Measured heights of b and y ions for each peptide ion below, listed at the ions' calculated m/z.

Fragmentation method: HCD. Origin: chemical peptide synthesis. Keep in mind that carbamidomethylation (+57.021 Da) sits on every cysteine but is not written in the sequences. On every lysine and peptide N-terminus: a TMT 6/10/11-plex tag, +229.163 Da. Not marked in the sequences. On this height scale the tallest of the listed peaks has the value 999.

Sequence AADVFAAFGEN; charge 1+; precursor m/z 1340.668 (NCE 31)
133.061/10 <y1>
301.207/130 <b1>
319.125/10 <y3>
372.244/120 <b2>
466.193/30 <y4>
487.271/999 <b3>
537.230/10 <y5>
586.340/569 <b4>
733.408/669 <b5>
804.445/789 <b6>
875.482/649 <b7>
1022.551/200 <b8>
1079.572/90 <b9>
1208.615/90 <b10>

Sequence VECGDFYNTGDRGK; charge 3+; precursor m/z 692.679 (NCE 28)
295.203/709 <y3++>
329.239/230 <b1>
376.276/40 <y1>
381.227/40 <y5++>
431.751/50 <y6++>
433.297/170 <y2>
458.281/150 <b2>
488.772/40 <y7++>
570.304/30 <y8++>
589.398/30 <y3>
618.312/30 <b3>
643.838/999 <y9++>
675.333/50 <b4>
701.352/20 <y10++>
729.862/80 <y11++>
790.360/420 <b5>
809.878/140 <y12++>
822.370/40 <b12++>
874.399/200 <y13++>
937.429/100 <b6>
976.537/10 <y7>
1100.492/30 <b7>
1214.535/20 <b8>
1487.631/20 <b11>

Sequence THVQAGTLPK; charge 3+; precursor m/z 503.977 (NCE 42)
234.642/110 <b2++>
237.168/120 <y2++>
284.176/70 <b3++>
331.218/120 <b1>
348.206/460 <b4++>
376.276/330 <y1>
383.724/120 <b5++>
412.235/90 <b6++>
468.277/719 <b2>
473.328/999 <y2>
567.345/320 <b3>
586.413/40 <y3>
687.460/10 <y4>
695.404/60 <b4>
744.482/40 <y5>
766.441/20 <b5>
815.519/20 <y6>
823.462/20 <b6>

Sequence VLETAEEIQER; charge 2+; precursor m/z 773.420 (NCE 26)
175.119/679 <y1>
304.162/60 <y2>
329.239/999 <b1>
432.220/90 <y3>
442.323/420 <b2>
545.304/460 <y4>
571.365/519 <b3>
672.413/250 <b4>
674.347/320 <y5>
743.450/240 <b5>
803.389/120 <y6>
872.493/430 <b6>
874.427/190 <y7>
975.474/490 <y8>
1001.535/759 <b7>
1104.517/380 <y9>
1114.619/320 <b8>
1217.601/879 <y10>
1242.678/160 <b9>
1371.720/280 <b10>

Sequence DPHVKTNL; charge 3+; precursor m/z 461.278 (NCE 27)
290.158/100 <b3++>
339.692/30 <b4++>
345.197/999 <b1>
347.193/20 <y3>
442.250/20 <b2>
470.793/70 <y6++>
518.321/80 <b5++>
519.319/899 <y7++>
579.309/30 <b3>
704.450/70 <y4>
803.519/50 <y5>

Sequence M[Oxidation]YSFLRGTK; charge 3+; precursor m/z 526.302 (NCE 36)
239.165/20 <y2++>
345.727/60 <y4++>
376.276/340 <y1>
377.206/70 <b1>
402.269/50 <y5++>
475.803/160 <y6++>
477.323/190 <y2>
519.319/160 <y7++>
534.345/999 <y3>
540.269/50 <b2>
600.851/430 <y8++>
627.301/110 <b3>
690.446/10 <y4>
774.369/170 <b4>
887.453/40 <b5>
1037.630/10 <y7>
1043.555/30 <b6>

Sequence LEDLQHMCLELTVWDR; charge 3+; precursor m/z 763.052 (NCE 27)
175.119/290 <y1>
290.146/30 <y2>
343.254/60 <b1>
472.297/40 <b2>
476.225/90 <y3>
483.266/779 <b6++>
548.787/220 <b7++>
575.294/70 <y4>
587.324/420 <b3>
628.802/350 <b8++>
676.341/210 <y5>
685.344/150 <b9++>
700.408/230 <b4>
730.345/250 <y11++>
749.865/370 <b10++>
789.425/260 <y6>
806.407/110 <b11++>
828.466/999 <b5>
850.916/70 <y13++>
856.931/40 <b12++>
908.429/30 <y14++>
918.468/340 <y7>
965.525/140 <b6>
1031.552/270 <y8>
1057.018/40 <b15++>
1096.566/40 <b7>
1191.583/699 <y9>
1322.623/420 <y10>
1459.682/80 <y11>

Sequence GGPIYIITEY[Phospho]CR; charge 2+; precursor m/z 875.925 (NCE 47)
175.119/639 <y1>
287.192/490 <b1>
335.150/180 <y2>
344.213/689 <b2>
441.266/210 <b3>
554.350/999 <b4>
578.179/200 <y3>
717.413/909 <b5>
808.270/80 <y5>
830.497/200 <b6>
921.354/100 <y6>

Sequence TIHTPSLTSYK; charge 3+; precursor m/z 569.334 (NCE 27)
291.184/136 <b3++>
331.218/21 <b1>
341.708/231 <b4++>
364.213/12 <y4++>
376.276/198 <y1>
390.234/25 <b5++>
420.755/8 <y5++>
433.750/198 <b6++>
444.302/74 <b2>
464.271/4 <y6++>
490.292/116 <b7++>
512.797/413 <y7++>
539.339/231 <y2>
540.816/87 <b8++>
563.321/999 <y8++>
581.361/169 <b3>
584.332/58 <b9++>
626.371/359 <y3>
665.864/4 <b10++>
682.409/314 <b4>
727.419/347 <y4>
840.503/70 <y5>
866.493/8 <b6>
927.535/54 <y6>
979.577/8 <b7>
1024.588/87 <y7>

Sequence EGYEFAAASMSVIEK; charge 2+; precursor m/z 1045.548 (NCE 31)
359.213/230 <b1>
376.276/999 <y1>
416.234/70 <b2>
505.318/350 <y2>
579.298/180 <b3>
618.402/340 <y3>
708.340/450 <b4>
717.471/140 <y4>
804.503/200 <y5>
855.409/290 <b5>
926.446/350 <b6>
935.543/80 <y6>
997.483/320 <b7>
1022.575/290 <y7>
1068.520/270 <b8>
1093.612/160 <y8>
1155.552/90 <b9>
1164.650/130 <y9>
1235.687/160 <y10>
1382.755/130 <y11>
1511.798/60 <y12>
1585.777/50 <b13>